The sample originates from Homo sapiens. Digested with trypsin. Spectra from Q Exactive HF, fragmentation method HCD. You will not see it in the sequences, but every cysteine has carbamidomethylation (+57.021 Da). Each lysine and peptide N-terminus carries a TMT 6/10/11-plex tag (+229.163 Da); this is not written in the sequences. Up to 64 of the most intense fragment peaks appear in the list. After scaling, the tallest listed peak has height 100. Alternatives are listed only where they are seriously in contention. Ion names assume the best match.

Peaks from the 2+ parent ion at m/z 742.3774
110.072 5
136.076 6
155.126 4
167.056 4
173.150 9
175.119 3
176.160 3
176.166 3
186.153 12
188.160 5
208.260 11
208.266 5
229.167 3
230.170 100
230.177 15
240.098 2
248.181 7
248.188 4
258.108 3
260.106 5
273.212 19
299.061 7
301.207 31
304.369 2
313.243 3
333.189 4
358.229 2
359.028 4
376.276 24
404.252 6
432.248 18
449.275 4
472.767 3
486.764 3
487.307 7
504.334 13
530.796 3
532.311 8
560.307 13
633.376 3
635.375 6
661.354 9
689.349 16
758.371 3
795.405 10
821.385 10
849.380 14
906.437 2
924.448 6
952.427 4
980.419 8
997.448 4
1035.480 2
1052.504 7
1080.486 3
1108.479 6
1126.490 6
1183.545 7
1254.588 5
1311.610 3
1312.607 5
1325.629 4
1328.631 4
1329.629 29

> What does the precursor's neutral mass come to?
The neutral mass is 1482.740 Da, from (m/z − 1.00728) × 2.

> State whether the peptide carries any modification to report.
No, none.

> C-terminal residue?
That is lysine (K).

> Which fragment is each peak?
376.276 y1 +K | 504.334 y2 +Q | 635.375 y3 +M | 795.405 y4 +C | 924.448 y5 +E | 1052.504 y6 +Q | 1183.545 y7 +M | 301.207 b1 +A | 432.248 b2 +M | 560.307 b3 +Q | 689.349 b4 +E | 849.380 b5 +C | 980.419 b6 +M | 1108.479 b7 +Q | 487.307 y2-NH3 | 906.437 y5-H2O | 1035.480 y6-NH3 | 273.212 a1 | 404.252 a2 | 532.311 a3 | 661.354 a4 | 821.385 a5 | 952.427 a6 | 1080.486 a7 | 240.098 internal-QE-H2O | 258.108 internal-QE | 260.106 internal-MQ | 230.170 tag ion

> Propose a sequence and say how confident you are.
AMQECMQK [99%]

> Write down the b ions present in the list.
b1, b2, b3, b4, b5, b6 and b7.